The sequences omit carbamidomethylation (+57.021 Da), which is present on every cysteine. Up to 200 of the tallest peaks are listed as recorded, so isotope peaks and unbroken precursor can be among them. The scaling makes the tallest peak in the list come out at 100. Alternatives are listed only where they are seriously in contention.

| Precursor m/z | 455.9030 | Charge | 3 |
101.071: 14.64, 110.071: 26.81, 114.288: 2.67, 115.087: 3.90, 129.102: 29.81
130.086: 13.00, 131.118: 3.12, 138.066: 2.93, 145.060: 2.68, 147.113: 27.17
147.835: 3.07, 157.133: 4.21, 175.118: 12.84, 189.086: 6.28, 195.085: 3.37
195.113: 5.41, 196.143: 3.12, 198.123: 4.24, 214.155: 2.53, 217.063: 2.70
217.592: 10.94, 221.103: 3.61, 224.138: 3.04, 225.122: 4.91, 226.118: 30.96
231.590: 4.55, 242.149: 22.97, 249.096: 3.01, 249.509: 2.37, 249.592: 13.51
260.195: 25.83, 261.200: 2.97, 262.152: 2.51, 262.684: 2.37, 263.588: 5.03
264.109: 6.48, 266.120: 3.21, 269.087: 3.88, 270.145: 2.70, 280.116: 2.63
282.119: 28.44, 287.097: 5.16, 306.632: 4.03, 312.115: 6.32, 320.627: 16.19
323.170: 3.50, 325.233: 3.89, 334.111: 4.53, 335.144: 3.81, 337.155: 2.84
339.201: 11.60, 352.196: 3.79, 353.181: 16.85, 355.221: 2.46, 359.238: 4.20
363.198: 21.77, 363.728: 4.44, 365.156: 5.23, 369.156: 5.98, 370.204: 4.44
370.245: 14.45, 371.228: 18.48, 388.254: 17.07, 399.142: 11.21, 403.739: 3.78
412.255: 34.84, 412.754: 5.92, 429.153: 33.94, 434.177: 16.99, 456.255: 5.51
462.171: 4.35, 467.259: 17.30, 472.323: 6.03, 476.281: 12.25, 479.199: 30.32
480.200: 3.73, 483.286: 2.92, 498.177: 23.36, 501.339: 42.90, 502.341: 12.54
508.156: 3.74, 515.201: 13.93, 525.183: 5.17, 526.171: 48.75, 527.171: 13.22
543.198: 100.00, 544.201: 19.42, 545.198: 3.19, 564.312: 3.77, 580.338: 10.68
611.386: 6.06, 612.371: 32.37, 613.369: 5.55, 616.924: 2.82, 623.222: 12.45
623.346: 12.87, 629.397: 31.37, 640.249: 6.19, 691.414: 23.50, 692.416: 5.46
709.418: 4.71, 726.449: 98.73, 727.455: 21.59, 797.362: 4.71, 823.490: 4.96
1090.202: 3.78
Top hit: SGHM[Oxidation]NPPQIQLK - 99%
Precursor neutral mass: 1364.687 Da; Order not shown by the fragments: S1-G2
Fragment ions:
b5 543.198
y6 726.449
b5-NH3 526.171
y4 501.339
y7^2 412.255
b4 429.153
y5-NH3 612.371
y5 629.397
int(PQ) 226.118
b5-CH4SO 479.199
y1-H2O 129.102
b3 282.119
y1 147.113
H immonium 110.071
y2 260.195
int(QI) 242.149
y6+i 727.455
b5+i 544.201
y3-NH3 371.228
int(PQIQ) 467.259
y3 388.254
b6^2 320.627
Q immonium 101.071
y3-H2O 370.245
a5 515.201
b5-NH3+i 527.171
y1-NH3 130.086
y4+i 502.341
b6-NH3 623.222
int(PQI) 339.201
int(HM[Oxidation]N) 399.142
int(PQIQL) 580.338
b3-H2O 264.109
b6-NH3^2 312.115
b6 640.249
b7^2 369.156
y7^2+i 412.754
y5-NH3+i 613.369
int(PP) 195.113
b4-CH4SO 365.156
b5-H2O 525.183
b5-NH3^2 263.588
y6-NH3 709.418
int(QIQ) 370.204
y6^2 363.728
int(PQ-CO) 198.123
y7-NH3^2 403.739
int(PPQIQ) 564.312
b5-CH4SO+i 480.200
int(PPQ) 323.170
int(GH) 195.085
b5+2i 545.198
y2+i 261.200
int(QIQL) 483.286
b2 145.060
int(QI-CO) 214.155

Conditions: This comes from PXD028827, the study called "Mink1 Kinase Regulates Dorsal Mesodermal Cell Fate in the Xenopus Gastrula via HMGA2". The sample was sourced from Xenopus tropicalis. Sample details: material: whole embryo lysate, soluble fraction; genotype: wild type; treatment: uninjected control; time: stage 12. The mass spectrometer was LTQ Orbitrap Elite.